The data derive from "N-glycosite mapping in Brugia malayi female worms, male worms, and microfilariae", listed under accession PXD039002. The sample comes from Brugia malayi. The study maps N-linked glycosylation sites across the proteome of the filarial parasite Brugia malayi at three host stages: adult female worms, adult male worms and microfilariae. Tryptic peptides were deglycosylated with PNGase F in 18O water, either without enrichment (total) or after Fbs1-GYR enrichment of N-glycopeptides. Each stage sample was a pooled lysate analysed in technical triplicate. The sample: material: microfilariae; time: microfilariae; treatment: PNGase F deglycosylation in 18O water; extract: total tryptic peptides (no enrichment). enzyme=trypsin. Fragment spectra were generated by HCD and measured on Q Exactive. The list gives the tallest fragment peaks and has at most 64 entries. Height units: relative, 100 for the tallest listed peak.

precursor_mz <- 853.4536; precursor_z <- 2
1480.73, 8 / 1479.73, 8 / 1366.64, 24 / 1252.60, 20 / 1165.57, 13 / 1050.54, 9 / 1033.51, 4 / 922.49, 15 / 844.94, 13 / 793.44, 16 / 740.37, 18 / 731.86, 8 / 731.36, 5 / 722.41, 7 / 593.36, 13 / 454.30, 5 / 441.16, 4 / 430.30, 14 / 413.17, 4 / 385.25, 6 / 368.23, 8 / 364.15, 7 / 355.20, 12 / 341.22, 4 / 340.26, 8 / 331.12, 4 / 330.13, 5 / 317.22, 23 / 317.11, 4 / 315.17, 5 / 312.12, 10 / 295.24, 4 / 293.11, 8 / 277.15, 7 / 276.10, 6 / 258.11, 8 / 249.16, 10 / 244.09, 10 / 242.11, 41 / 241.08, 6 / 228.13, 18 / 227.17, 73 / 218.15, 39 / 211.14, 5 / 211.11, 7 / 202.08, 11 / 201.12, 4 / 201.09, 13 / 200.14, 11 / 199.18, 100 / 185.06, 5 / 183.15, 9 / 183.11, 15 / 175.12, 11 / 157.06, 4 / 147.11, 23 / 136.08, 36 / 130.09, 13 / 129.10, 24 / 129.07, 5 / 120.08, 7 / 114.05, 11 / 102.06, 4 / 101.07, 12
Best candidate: LLLNSDQEAEYLVAK
Match confidence: very strong, 99%
Modified residues: none | Calculated mass: 1704.8934 Da | Mass error: -0.5 ppm | Share of listed intensity explained: 80% | Cleavages seen: 13 of 14 | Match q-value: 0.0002 | Protein match: BMA-RPN-3 (bma-rpn-3, A0A0J9Y767) | Position in protein: 408-422 | Organism: Brugia malayi | Observed mass: 1704.893 Da | Order not fixed by the main ion series: none
Ion assignments: 101.07 imm. Q | 102.06 imm. E | 129.10 y1-18 | 130.09 y1-17 | 136.08 imm. Y | 147.11 y1 | 199.18 a2 | 200.14 y2-18 | 201.09 internal EA | 201.12 y2-17 | 202.08 internal NS | 218.15 y2 | 227.17 b2 | 228.13 internal LN | 244.09 internal DQ | 249.16 internal YL-28 | 258.11 internal QE | 277.15 internal YL | 293.11 internal EY | 312.12 internal EAE-18 | 315.17 internal LNS | 317.11 internal NSD | 317.22 y3 | 330.13 internal EAE | 331.12 internal SDQ | 340.26 b3 | 341.22 internal LLN | 364.15 internal AEY | 430.30 y4 | 454.30 b4 | 593.36 y5 | 722.41 y6 | 731.36 y13-18(2+) | 731.86 y13-17(2+) | 740.37 y13(2+) | 793.44 y7 | 844.94 precursor-17(2+) | 922.49 y8 | 1033.51 y9-17 | 1050.54 y9 | 1165.57 y10 | 1252.60 y11 | 1366.64 y12 | 1479.73 y13 | 1480.73 y13 isotope